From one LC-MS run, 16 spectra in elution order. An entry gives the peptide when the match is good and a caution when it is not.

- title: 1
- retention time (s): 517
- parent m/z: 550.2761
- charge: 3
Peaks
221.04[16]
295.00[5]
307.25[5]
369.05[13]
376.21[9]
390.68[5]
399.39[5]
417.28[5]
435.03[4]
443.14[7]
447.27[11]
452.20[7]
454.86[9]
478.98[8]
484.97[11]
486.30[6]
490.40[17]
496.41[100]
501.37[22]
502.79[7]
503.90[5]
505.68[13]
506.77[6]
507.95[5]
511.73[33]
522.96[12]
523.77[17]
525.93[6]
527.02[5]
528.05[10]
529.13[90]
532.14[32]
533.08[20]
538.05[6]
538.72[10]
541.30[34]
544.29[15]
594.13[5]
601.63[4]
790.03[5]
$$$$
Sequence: [TMT6plex]-RGS[Phospho]TSQEM[Oxidation]AK[TMT6plex]
Estimated probability: 40%
Alternative assignments: [TMT6plex]-RGST[Phospho]SQEM[Oxidation]AK[TMT6plex], probability 40%; [TMT6plex]-RGSTS[Phospho]QEM[Oxidation]AK[TMT6plex], probability 15%
Localization is not certain.
Explained peaks, taking the likeliest candidate: 307.25: b4-H3PO4^2+; 376.21: y1; 390.68: b5-H2O^2+; 443.14: b2; 447.27: y2; 454.86: b6-H2O^2+; 528.05: b7^2+; 544.29: p-H2O^3+; 601.63: b8^2+

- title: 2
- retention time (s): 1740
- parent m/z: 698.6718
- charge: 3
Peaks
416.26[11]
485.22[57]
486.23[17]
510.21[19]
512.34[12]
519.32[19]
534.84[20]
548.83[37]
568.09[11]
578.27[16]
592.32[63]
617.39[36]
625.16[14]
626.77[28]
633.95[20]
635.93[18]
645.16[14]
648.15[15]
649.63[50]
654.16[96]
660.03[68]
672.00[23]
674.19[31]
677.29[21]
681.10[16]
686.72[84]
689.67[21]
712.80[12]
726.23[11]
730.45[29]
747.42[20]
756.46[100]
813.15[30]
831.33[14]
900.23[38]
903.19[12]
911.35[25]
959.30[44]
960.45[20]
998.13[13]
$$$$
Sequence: [TMT6plex]-AGAGMITQHSSTAS[Phospho]PVNR
Estimated probability: 80%
Alternative assignments: [TMT6plex]-AGAGMITQHSST[Phospho]ASPVNR, probability 10%; [TMT6plex]-AGAGMITQHSS[Phospho]TASPVNR, probability 10%
Localization is not certain.
Explained peaks, taking the likeliest candidate: 485.22: y4; 519.32: y10-H3PO4^2+; 548.83: b9^2+; 568.09: y10^2+; 592.32: b10^2+; 617.39: b5; 625.16: y6-H3PO4; 626.77: b11-H2O^2+; 633.95: y12-H3PO4^2+; 635.93: b11^2+; 677.29: b12-H2O^2+; 686.72: b12^2+; 726.23: y7-H3PO4; 730.45: b6; 756.46: b14-H3PO4^2+; 831.33: b7; 911.35: y8; 959.30: b8

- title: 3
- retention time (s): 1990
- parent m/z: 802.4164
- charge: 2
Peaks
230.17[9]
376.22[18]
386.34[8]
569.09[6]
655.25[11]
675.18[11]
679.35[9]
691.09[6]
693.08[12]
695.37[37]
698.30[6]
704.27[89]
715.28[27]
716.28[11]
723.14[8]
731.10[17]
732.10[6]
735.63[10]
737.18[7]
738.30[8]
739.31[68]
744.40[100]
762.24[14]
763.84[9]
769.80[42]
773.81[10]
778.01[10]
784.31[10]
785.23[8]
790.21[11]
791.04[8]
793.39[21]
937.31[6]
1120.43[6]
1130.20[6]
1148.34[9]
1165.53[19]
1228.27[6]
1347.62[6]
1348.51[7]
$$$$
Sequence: [TMT6plex]-RNS[Phospho]EEFGVK[TMT6plex]
Estimated probability: 90%
Alternative assignments: nothing close
Monoisotopic mass: 1602.8173 Da
Explained peaks: 376.22: y1; 386.34: b1; 569.09: b3-H3PO4; 679.35: y4; 698.30: b4-H3PO4; 793.39: p-H2O^2+; 937.31: y6; 1120.43: y8-H3PO4

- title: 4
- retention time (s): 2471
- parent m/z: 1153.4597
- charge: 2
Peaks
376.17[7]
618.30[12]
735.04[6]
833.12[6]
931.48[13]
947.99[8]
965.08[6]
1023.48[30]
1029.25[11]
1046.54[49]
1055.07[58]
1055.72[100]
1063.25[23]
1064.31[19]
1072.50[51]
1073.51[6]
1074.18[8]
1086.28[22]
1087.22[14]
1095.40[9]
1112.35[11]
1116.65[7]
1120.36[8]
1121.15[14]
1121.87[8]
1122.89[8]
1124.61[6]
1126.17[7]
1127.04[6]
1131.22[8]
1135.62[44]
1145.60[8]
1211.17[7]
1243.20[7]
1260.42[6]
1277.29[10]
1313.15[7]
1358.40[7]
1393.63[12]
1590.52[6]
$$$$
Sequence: [TMT6plex]-SS[Phospho]M[Oxidation]SDDDVDS[Phospho]EDELK[TMT6plex]
Estimated probability: 40%
Alternative assignments: [TMT6plex]-SSM[Oxidation]S[Phospho]DDDVDS[Phospho]EDELK[TMT6plex], probability 30%; [TMT6plex]-S[Phospho]SM[Oxidation]SDDDVDS[Phospho]EDELK[TMT6plex], probability 30%
Localization is not certain.
Explained peaks, taking the likeliest candidate: 376.17: y1; 618.30: y3; 833.12: b5; 931.48: y6-H3PO4; 1029.25: y6; 1046.54: y7-H3PO4; 1063.25: b7; 1145.60: y8-H3PO4; 1260.42: y9-H3PO4; 1277.29: b9; 1358.40: y9; 1590.52: b12-H3PO4

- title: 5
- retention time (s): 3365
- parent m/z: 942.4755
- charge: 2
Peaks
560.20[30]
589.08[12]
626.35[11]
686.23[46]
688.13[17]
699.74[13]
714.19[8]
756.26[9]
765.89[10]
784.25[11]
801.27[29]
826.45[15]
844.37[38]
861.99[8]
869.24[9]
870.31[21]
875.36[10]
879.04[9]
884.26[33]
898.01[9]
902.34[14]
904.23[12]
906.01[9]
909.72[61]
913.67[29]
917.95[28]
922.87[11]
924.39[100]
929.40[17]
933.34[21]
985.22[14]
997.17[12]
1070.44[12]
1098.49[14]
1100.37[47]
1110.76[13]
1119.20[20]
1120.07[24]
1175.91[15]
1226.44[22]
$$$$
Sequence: [TMT6plex]-TEEVLSPDGS[Phospho]PSK[TMT6plex]
Estimated probability: 95%
Alternative assignments: nothing close
Monoisotopic mass: 1882.9331 Da
Explained peaks: 560.20: y3; 589.08: b3; 686.23: y5-H3PO4; 688.13: b4; 784.25: y5; 801.27: b5 or y6-H3PO4; 870.31: b6-H2O; 933.34: p-H2O^2+; 1098.49: y9-H3PO4; 1100.37: b8; 1226.44: b10-H3PO4

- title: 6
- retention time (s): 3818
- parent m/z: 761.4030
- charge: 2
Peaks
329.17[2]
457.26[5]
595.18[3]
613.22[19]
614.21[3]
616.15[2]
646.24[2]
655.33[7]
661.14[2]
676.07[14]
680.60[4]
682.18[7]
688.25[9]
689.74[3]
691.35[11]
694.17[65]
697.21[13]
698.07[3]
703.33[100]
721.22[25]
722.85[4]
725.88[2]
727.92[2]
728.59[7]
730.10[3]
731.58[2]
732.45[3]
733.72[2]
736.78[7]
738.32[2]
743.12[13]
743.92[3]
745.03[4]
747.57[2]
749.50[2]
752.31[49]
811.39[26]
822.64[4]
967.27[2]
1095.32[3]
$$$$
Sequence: [TMT6plex]-VQSS[Phospho]PNLLAAGR
Estimated probability: 80%
Alternative assignments: [TMT6plex]-VQS[Phospho]SPNLLAAGR, probability 10%
Localization is not certain.
Explained peaks, taking the likeliest candidate: 329.17: b1; 457.26: b2; 613.22: b4-H3PO4; 614.21: b4-H3PO4 13C; 694.17: b4-NH3; 697.21: y7-NH3; 698.07: y7-NH3 13C; 752.31: p-H2O^2+; 811.39: y8

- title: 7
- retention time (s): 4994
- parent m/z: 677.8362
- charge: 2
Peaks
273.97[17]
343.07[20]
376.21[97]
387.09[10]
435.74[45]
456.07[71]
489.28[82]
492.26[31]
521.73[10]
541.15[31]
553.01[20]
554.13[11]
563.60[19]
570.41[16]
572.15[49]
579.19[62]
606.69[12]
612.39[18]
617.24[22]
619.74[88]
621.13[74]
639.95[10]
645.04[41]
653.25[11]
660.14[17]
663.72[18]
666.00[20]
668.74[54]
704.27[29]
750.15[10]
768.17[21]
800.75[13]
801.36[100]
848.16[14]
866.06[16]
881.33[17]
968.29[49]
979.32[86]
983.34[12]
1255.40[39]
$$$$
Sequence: [Acetyl]-AC[Carbamidomethyl]LS[Phospho]PSQLK[TMT6plex]
Estimated probability: 99%
Alternative assignments: nothing close
Monoisotopic mass: 1353.6566 Da
Explained peaks: 273.97: b2; 376.21: y1; 387.09: b3; 435.74: y6-H3PO4^2+; 456.07: b4-H3PO4; 489.28: y2; 492.26: y7-H3PO4^2+; 541.15: y7^2+; 553.01: b5-H3PO4; 572.15: y8-H3PO4^2+; 612.39: y8-H2O^2+; 617.24: y3; 621.13: y8^2+; 668.74: p-H2O^2+; 704.27: y4; 768.17: b7-H3PO4; 801.36: y5; 848.16: b7-H2O; 866.06: b7; 881.33: b8-H3PO4; 968.29: y6; 979.32: b8; 983.34: y7-H3PO4

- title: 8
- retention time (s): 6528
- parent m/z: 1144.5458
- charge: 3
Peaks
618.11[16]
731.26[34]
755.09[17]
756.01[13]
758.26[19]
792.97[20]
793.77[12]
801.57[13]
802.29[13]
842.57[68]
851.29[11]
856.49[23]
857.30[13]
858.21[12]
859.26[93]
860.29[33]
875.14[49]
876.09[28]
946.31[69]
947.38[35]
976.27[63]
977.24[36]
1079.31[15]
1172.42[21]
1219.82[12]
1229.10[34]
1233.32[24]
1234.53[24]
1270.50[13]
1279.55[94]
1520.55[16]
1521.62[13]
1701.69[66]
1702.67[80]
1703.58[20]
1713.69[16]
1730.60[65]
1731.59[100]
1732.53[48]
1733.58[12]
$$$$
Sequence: [TMT6plex]-SSVDIQSPEGGDNSVPLSSIEQTPNEESSNV
Estimated probability: 90%
Alternative assignments: nothing close
Monoisotopic mass: 3430.6063 Da
Explained peaks: 618.11: b4; 731.26: b5; 758.26: b13^2+; 851.29: b15^2+; 859.26: b6; 860.29: b6 13C; 875.14: y8; 876.09: y8 13C; 946.31: b7; 947.38: b7 13C; 976.27: y9; 977.24: y9 13C; 1172.42: b9; 1229.10: b22^2+; 1233.32: y11; 1279.55: b23^2+; 1520.55: y14; 1521.62: y14 13C; 1701.69: b15; 1702.67: b15 13C; 1730.60: y16

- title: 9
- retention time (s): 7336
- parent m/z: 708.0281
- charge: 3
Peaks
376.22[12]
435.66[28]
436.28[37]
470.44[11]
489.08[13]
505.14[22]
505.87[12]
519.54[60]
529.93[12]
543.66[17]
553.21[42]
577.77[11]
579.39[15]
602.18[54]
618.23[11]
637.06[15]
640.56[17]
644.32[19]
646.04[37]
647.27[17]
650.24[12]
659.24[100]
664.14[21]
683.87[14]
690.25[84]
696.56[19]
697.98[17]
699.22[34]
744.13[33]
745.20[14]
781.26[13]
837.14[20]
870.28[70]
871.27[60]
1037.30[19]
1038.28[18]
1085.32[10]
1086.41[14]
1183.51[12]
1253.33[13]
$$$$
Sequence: [TMT6plex]-AMT[Phospho]MPPVSQPEGSIVLR
Estimated probability: 80%
Alternative assignments: [TMT6plex]-AMTMPPVS[Phospho]QPEGSIVLR, probability 10%
Localization is not certain.
Explained peaks, taking the likeliest candidate: 435.66: y8^2+; 543.66: y10^2+; 577.77: b9-H3PO4^2+; 644.32: y6; 646.04: b4-H3PO4; 690.25: y13^2+; 744.13: b4; 745.20: b4 13C; 870.28: y8; 1037.30: b7; 1085.32: y10

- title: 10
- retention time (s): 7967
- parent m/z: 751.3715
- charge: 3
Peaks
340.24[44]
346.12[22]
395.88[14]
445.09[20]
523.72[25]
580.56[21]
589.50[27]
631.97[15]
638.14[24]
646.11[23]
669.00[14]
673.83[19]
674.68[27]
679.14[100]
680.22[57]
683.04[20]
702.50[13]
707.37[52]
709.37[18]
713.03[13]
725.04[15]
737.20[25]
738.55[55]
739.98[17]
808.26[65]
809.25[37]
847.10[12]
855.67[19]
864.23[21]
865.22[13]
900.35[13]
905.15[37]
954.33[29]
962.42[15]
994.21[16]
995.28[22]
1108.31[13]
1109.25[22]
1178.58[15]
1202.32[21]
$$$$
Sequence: [TMT6plex]-FGGFVAWNS[Phospho]LGQPHVNGR
Estimated probability: 99%
Alternative assignments: nothing close
Monoisotopic mass: 2251.0891 Da
Explained peaks: 340.24: y6^2+; 346.12: y3; 445.09: y4; 523.72: y10-H3PO4^2+; 638.14: b4 or b9^2+; 646.11: b10-H3PO4^2+; 673.83: y12-H3PO4^2+; 674.68: b11-H3PO4^2+; 679.14: y6; 680.22: y6 13C; 709.37: y13-H3PO4^2+; 737.20: b5; 738.55: b12-H3PO4^2+; 808.26: b6; 809.25: b6 13C; 864.23: y8; 865.22: y8 13C; 905.15: b15-H3PO4^2+; 954.33: b15^2+; 994.21: b7; 1108.31: b8

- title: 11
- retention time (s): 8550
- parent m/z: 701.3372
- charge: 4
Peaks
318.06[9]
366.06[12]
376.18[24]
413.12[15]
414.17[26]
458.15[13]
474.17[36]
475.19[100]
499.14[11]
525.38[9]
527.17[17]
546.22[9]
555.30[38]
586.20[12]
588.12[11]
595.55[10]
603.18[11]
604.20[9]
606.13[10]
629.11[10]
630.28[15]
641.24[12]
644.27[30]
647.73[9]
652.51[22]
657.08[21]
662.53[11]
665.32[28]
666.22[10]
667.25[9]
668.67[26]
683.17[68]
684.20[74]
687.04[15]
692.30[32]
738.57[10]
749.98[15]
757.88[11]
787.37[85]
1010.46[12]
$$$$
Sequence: [TMT6plex]-LVLPMDDSEPALNSLDDTRHS[Phospho]PA
Estimated probability: 75%
Alternative assignments: [TMT6plex]-LVLPMDDSEPALNS[Phospho]LDDTRHSPA, probability 10%; [TMT6plex]-LVLPMDDSEPALNSLDDT[Phospho]RHSPA, probability 5%
Localization is not certain.
Explained peaks, taking the likeliest candidate: 525.38: y14^3+; 546.22: y9^2+; 555.30: b3; 652.51: b4; 738.57: y14-H3PO4^2+ or y13^2+; 787.37: y14^2+; 1010.46: y18^2+

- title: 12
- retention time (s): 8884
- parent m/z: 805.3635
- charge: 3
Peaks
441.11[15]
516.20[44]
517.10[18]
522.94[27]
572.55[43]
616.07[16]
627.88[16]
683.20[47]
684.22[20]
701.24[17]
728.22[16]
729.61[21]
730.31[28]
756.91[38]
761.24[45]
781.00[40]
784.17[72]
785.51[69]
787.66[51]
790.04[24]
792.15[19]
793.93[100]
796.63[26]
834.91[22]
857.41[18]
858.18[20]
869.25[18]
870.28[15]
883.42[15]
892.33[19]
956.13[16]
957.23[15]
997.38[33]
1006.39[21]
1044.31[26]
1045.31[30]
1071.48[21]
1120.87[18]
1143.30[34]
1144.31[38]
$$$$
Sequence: [TMT6plex]-YDFEPYVSNNSWS[Phospho]PIMR
Estimated probability: 90%
Alternative assignments: nothing close
Monoisotopic mass: 2413.0653 Da
Explained peaks: 516.20: y4; 517.10: y4 13C; 616.07: b8^2+; 683.20: y5; 684.22: y5 13C; 729.61: b10^2+; 784.17: b4; 857.41: b12-H2O^2+; 858.18: y7-H3PO4; 869.25: y6; 956.13: y7; 1044.31: b6; 1071.48: b16-H3PO4^2+; 1120.87: b16^2+; 1143.30: b7

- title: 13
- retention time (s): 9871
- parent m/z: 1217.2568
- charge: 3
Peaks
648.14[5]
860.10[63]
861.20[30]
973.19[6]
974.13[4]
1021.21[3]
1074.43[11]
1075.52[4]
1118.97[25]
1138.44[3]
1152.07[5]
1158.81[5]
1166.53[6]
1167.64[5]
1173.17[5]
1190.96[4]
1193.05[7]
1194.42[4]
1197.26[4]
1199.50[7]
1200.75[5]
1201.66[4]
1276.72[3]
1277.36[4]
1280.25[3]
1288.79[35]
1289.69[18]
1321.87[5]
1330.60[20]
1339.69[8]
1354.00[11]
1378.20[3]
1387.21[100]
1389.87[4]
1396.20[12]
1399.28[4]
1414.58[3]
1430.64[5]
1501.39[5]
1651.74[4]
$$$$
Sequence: [TMT6plex]-INSS[Phospho]PNVNTTASGVEDLNIIQVTIPDDDNER
Estimated probability: 55%
Alternative assignments: [TMT6plex]-INS[Phospho]SPNVNTTASGVEDLNIIQVTIPDDDNER, probability 15%; [TMT6plex]-INSSPNVNTTAS[Phospho]GVEDLNIIQVTIPDDDNER, probability 10%
Localization is not certain.
Explained peaks, taking the likeliest candidate: 648.14: y5; 860.10: y7; 861.20: y7 13C; 973.19: y8; 974.13: y8 13C; 1021.21: b7; 1074.43: y9; 1075.52: y9 13C; 1118.97: b19^2+; 1138.44: b9-H3PO4; 1173.17: y10; 1288.79: b22^2+; 1330.60: b23-H2O^2+ or b23-NH3^2+; 1396.20: b24^2+; 1414.58: y12; 1651.74: b14

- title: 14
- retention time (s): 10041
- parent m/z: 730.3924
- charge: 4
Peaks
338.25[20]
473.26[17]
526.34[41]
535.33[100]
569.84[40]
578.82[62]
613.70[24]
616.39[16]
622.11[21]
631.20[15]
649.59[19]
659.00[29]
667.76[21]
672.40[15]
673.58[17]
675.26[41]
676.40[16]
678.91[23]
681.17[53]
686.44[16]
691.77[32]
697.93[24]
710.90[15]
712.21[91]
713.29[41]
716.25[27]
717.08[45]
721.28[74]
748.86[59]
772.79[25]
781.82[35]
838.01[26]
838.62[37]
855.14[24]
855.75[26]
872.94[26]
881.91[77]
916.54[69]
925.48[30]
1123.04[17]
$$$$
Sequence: [TMT6plex]-TPS[Phospho]PLALEDTVELSSPPLSPTTK[TMT6plex]
Estimated probability: 50%
Alternative assignments: [TMT6plex]-T[Phospho]PSPLALEDTVELSSPPLSPTTK[TMT6plex], probability 10%
Localization is not certain.
Explained peaks, taking the likeliest candidate: 338.25: y4^2+; 535.33: y8^2+; 675.26: y4; 676.40: y4 13C; 678.91: y11^2+; 772.79: b12-H2O^2+; 781.82: b12^2+; 838.62: b13^2+; 872.94: b14-H2O^2+; 881.91: b14^2+; 916.54: b15-H2O^2+; 925.48: b15^2+; 1123.04: b19^2+

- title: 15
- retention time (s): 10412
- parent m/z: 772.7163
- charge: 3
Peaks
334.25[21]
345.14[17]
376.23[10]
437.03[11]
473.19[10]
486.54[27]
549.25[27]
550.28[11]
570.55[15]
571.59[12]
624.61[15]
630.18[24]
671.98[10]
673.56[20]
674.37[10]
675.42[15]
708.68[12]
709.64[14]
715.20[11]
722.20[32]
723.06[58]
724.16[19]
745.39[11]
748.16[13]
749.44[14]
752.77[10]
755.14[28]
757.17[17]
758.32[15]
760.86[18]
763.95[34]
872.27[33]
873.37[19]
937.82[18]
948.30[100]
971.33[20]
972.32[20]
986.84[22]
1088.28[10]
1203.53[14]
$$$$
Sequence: [TMT6plex]-SVTLLEVC[Carbamidomethyl]GS[Phospho]WPEGFGLR
Estimated probability: 90%
Alternative assignments: nothing close
Monoisotopic mass: 2315.1224 Da
Explained peaks: 345.14: y3; 549.25: y5; 550.28: y5 13C; 630.18: b4; 673.56: y11^2+ or y12-H3PO4^2+; 722.20: b11-H3PO4^2+; 723.06: y12^2+; 757.17: y7-H2O; 872.27: b6; 873.37: b6 13C; 971.33: b7

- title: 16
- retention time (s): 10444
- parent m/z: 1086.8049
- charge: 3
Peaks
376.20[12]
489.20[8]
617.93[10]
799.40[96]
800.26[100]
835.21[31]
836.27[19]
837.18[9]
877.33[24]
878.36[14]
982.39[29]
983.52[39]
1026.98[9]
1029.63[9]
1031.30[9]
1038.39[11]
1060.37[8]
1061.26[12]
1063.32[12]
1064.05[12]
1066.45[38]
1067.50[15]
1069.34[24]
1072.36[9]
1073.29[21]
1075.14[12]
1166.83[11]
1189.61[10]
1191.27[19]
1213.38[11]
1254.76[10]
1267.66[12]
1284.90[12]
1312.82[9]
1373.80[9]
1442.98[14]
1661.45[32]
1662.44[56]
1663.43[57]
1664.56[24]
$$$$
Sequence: [Acetyl]-MEDSMDMDMS[Phospho]PLRPQNYLFGC[Carbamidomethyl]ELK[TMT6plex]
Estimated probability: 85%
Alternative assignments: [Acetyl]-MEDS[Phospho]MDMDMSPLRPQNYLFGC[Carbamidomethyl]ELK[TMT6plex], probability 5%
Localization is not certain.
Monoisotopic mass: 3257.3816 Da
Explained peaks, taking the likeliest candidate: 376.20: y1; 489.20: y2; 799.40: y11^2+; 835.21: y5; 836.27: y5 13C; 877.33: y12^2+; 982.39: y6; 1066.45: y15^2+; 1073.29: b17-H2O^2+; 1254.76: y18^2+; 1661.45: b13

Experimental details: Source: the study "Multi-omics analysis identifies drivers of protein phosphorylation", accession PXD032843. The analysed material came from Mus musculus. Sample details: strain: Collaborative Cross strains (mixed in multiplex); material: liver; treatment: fasted 6 hours; extract: Fe-NTA phosphopeptide enrichment; multiplexed samples: male and female mice of 58 Collaborative Cross strains plus pooled reference. Digestion: trypsin. MS/MS fragmentation: CID. Fragment masses are of low resolution, good to about 0.5 m/z.